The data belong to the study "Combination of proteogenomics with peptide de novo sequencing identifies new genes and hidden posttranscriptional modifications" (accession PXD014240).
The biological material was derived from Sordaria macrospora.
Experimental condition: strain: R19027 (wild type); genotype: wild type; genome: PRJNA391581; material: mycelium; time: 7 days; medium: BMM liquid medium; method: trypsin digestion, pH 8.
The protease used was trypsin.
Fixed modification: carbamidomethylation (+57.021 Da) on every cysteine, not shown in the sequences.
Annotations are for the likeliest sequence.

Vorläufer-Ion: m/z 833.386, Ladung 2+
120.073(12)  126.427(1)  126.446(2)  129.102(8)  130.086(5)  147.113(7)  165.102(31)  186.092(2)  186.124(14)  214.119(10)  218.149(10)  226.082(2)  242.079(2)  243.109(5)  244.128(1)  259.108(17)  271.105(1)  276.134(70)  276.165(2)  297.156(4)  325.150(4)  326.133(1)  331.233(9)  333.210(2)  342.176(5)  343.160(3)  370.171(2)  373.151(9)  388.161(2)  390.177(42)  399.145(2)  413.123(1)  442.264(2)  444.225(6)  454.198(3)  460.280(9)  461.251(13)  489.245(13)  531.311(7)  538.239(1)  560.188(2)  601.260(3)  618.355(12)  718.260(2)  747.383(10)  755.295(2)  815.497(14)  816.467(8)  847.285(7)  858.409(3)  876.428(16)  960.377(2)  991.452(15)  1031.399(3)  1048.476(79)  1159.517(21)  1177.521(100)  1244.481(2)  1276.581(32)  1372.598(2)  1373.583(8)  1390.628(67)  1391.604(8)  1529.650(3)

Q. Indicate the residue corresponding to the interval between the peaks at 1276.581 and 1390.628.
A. The distance between the peaks is 114.047, which fits the residue mass of asparagine (N), 114.043.

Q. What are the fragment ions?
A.
147.11  y(1)+ +K
218.15  y(2)+ +A
331.23  y(3)+ +L
460.28  y(4)+ +E
531.31  y(5)+ +A
747.38  y(7)+ +ES
876.43  y(8)+ +E
991.45  y(9)+ +D
1048.48  y(10)+ +G
1177.52  y(11)+ +E
1276.58  y(12)+ +V
1390.63  y(13)+ +N
276.13  b(2)+ +FQ
390.18  b(3)+ +N
489.25  b(4)+ +V
129.10  y(1)-H2O+
130.09  y(1)-NH3+
442.26  y(4)-H2O+
858.41  y(8)-H2O+
1159.52  y(11)-H2O+
1372.60  y(13)-H2O+
1373.58  y(13)-NH3+
259.11  b(2)-NH3+
373.15  b(3)-NH3+
601.26  b(5)-NH3+
1031.40  b(9)-NH3+
461.25  a(4)+
186.12  internal-NV-CO
214.12  internal-NV
243.11  internal-QN
325.15  internal-NVE-H2O
342.18  internal-QNV
343.16  internal-NVE

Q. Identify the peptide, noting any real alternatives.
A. FQNVEGDEESAELAK (0.99)

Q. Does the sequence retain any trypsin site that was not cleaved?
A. None were missed.

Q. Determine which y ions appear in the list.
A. y1, y2, y3, y4, y5, y7, y8, y9, y10, y11, y12 and y13.

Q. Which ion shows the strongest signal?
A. For m/z 1177.521, the assignment is y(11)+: the last 11 residues (EGDEESAELAK), charge 1+.

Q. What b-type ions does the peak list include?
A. b2, b3 and b4.